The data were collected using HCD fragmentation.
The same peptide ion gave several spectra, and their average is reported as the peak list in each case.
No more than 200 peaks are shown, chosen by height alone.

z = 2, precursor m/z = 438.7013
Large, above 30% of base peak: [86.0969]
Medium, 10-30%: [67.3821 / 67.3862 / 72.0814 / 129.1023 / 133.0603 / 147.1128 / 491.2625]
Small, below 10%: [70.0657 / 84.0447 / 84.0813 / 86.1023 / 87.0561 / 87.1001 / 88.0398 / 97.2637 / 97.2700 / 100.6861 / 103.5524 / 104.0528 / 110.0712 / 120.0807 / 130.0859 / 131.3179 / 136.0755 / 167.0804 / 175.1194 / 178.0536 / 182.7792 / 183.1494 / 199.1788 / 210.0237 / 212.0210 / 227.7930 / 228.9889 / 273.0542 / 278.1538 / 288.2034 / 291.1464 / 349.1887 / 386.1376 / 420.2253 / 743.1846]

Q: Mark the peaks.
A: 84.0447 is immonium E-H2O, 84.0813 is immonium K-NH3, 86.0969 is immonium L/I, 87.1001 is immonium L/I iso1, 104.0528 is immonium M, 129.1023 is y1-H2O+, 130.0859 is y1-NH3+, 147.1128 is y1+, 273.0542 is b2+, 278.1538 is y2+, 349.1887 is y3+, 386.1376 is b3+, 420.2253 is y4+, 491.2625 is y5+

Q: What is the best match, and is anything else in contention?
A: C(pyrocam)ELAAAMK (confident)